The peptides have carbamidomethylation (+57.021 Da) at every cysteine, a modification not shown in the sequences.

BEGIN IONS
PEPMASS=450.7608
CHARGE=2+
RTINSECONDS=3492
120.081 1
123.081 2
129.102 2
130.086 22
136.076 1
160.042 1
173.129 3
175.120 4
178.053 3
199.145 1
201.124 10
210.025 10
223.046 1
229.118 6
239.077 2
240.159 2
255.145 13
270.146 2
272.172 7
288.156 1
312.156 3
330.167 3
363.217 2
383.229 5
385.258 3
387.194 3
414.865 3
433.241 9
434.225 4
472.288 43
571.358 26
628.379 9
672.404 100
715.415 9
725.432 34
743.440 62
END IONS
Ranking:
1. DLTVISPR: 98%
Precursor error: -0.6 ppm | From protein: NADH:ubiquinone reductase (non-electrogenic) (CHLRE_16g691552v5, A0A2K3CWA6) | Order not shown by the fragments: D1-L2, I5-S6
Fragment annotation: 175.120 [y1]; 272.172 [y2]; 472.288 [y4]; 571.358 [y5]; 672.404 [y6]; 229.118 [b2]; 330.167 [b3]; 255.145 [y2-NH3]; 312.156 [b3-H2O]; 201.124 [a2]

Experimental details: The sample material stems from Chlamydomonas reinhardtii. The protein sample was treated with trypsin for digestion. The mass spectrometer was Q Exactive HF.